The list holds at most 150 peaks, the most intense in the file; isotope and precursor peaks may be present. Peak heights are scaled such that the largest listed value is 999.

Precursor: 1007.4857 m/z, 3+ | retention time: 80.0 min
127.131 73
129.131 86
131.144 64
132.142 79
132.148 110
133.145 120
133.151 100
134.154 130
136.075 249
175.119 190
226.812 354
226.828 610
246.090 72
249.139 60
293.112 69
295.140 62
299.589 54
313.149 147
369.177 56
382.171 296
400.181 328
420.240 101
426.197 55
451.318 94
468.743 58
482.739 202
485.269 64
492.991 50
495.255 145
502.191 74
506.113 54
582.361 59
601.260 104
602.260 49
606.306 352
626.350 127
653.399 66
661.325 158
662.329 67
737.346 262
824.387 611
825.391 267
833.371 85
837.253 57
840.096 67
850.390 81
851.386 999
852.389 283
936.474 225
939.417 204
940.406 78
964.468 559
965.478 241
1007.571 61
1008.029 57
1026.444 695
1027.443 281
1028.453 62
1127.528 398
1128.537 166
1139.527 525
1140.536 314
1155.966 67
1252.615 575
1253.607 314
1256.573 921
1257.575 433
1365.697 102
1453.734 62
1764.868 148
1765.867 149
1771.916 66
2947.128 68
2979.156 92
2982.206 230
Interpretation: (tmtpro)-DGEMNIYEPTNSIIISDYGSNIDR (0.99)
Mods: a TMTpro tag on the N-terminus | Molecular formula: C123[13C]7H203N31[15N]2O47S | Theoretical neutral mass: 3019.4405 Da | Precursor error: -1.7 ppm | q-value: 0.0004 | Protein match: General secretion pathway protein D (gspD, Q6MMM9) | Position in protein: 225-248 | Observed mass: 3019.435 Da
Annotated peaks: y1 175.12; y6 661.33; y7 824.39; y8 939.42; y9 1026.44; y10 1139.53; y11 1252.62; y12 1365.70; y16 1764.87; b1 420.24; b3 606.31; b4 737.35; b5 851.39; b6 964.47; b7 1127.53; b8 1256.57; b5-H2O 833.37; a6 936.47; internal MN 246.09; internal YE 293.11; internal PTN-H2O 295.14; internal PTN 313.15; internal PTNS 400.18; internal PTNSII 626.35; imm Y 136.08; reporter 127.13; reporter 129.13; reporter 131.14; reporter 132.14; reporter 132.15; reporter 133.15; reporter 133.15; reporter 134.15; y6 M+1 662.33; y7 M+1 825.39; b5 M+1 852.39; b6 M+1 965.48; y9 M+1 1027.44; y9 M+2 1028.45; b7 M+1 1128.54; y10 M+1 1140.54; b8 M+1 1257.58; y16 M+1 1765.87

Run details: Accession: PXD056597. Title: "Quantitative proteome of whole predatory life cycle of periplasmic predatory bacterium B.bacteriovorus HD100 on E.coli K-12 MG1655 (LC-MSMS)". Species sampled: Bdellovibrio bacteriovorus HD100. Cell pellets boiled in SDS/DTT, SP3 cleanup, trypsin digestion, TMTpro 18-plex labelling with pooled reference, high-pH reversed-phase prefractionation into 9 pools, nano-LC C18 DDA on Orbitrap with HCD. Digestion of the proteins employed trypsin. The measurements were made on Orbitrap Fusion Lumos.